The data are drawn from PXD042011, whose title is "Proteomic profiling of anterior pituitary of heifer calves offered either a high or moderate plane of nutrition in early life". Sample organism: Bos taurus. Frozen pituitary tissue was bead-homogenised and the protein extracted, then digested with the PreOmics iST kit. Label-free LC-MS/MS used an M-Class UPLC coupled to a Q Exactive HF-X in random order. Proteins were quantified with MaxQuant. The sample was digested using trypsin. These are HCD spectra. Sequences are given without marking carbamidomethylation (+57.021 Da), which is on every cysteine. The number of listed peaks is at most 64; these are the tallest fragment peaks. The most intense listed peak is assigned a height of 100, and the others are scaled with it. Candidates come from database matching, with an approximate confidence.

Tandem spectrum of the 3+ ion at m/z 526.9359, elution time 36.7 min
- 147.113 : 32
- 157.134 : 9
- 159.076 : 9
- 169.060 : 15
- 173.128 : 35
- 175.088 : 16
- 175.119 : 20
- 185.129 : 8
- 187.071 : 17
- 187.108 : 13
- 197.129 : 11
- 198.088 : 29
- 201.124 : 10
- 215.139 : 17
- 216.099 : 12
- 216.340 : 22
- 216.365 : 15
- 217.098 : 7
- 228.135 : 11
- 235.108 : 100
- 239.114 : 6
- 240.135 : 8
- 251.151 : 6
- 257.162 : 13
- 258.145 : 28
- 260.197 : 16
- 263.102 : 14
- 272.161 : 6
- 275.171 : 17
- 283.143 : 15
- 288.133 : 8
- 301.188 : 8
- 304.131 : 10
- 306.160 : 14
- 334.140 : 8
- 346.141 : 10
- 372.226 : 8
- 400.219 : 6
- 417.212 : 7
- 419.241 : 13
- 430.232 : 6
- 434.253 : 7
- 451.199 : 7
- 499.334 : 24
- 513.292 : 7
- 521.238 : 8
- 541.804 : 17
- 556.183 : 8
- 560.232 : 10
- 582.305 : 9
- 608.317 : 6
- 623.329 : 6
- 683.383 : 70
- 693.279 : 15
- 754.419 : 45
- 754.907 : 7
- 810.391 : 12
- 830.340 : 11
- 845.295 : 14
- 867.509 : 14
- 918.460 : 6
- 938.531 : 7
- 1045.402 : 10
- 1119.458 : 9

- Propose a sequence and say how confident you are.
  {"EGFYGSALAPRPADK": 0.99}

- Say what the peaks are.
  y1 +K: 147.113
y4 +PAD: 430.232
y6 +PR: 683.383
y7 +A: 754.419
y8 +L: 867.509
y8++: 434.253
y9 +A: 938.531
y10++ +S: 513.292
y11++ +G: 541.804
y12++ +Y: 623.329
b2 +EG: 187.071
b3 +F: 334.140
b2-H2O: 169.060
a2: 159.076
int(GSA-H2O): 198.088
int(GSA): 216.099
int(SAL): 272.161

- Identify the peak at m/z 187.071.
  The peak at m/z 187.071 is b2: the first 2 residues (EG), charge 1+.